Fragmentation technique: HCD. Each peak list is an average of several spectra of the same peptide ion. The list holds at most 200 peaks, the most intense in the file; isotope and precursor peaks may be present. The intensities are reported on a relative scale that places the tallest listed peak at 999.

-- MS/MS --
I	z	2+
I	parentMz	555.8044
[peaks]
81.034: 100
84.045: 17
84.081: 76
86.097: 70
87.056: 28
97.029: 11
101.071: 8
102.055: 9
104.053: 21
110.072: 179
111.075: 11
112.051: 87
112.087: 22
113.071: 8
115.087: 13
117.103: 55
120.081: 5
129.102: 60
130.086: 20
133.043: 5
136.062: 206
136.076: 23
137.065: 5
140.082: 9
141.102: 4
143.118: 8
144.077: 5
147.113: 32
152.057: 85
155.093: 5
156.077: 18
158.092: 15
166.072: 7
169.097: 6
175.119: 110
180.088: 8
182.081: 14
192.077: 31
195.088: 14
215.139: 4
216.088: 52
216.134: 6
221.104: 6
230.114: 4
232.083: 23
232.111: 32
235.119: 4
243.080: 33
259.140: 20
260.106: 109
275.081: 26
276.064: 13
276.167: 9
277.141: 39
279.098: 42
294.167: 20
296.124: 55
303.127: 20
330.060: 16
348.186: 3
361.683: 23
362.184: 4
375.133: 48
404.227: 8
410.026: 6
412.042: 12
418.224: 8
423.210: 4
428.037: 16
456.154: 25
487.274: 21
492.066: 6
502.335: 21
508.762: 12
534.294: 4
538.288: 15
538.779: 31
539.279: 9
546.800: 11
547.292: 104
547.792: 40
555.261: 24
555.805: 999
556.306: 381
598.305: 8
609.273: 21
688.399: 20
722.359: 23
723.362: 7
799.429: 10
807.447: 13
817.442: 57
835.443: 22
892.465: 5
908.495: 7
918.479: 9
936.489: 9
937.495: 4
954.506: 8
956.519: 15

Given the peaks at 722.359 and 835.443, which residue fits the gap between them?
The two peaks differ by 113.084; this matches leucine or isoleucine (L/I), residue mass 113.084.

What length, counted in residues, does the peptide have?
9 residues.

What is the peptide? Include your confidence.
HREGELITR [0.99]

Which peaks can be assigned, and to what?
175.12 -> y1+; 276.17 -> y2+; 502.34 -> y4+; 688.40 -> y6+; 817.44 -> y7+; 487.27 -> y8++; 294.17 -> b2+; 423.21 -> b3+; 609.27 -> b5+; 722.36 -> b6+; 361.68 -> b6++; 835.44 -> b7+; 418.22 -> b7++; 936.49 -> b8+; 158.09 -> y1-NH3+; 259.14 -> y2-NH3+; 799.43 -> y7-H2O+; 956.52 -> y8-NH3+; 277.14 -> b2-NH3+; 918.48 -> b8-H2O+; 807.45 -> a7+; 908.50 -> a8+; 546.80 -> p-H2O++; 547.29 -> p-NH3++; 555.81 -> p++; 84.05 -> imm(E-H2O); 86.10 -> imm(L/I); 102.06 -> imm(E); 110.07 -> imm(H); 112.09 -> imm(R-NH3); 111.08 -> imm(H) 13C; 362.18 -> b6++ 13C; 547.79 -> p-NH3++ 13C; 556.31 -> p++ 13C; 723.36 -> b6+ 13C; 937.50 -> b8+ 13C

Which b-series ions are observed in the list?
b2, b3, b5, b6, b7 and b8.

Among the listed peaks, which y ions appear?
y1, y2, y4, y6, y7 and y8.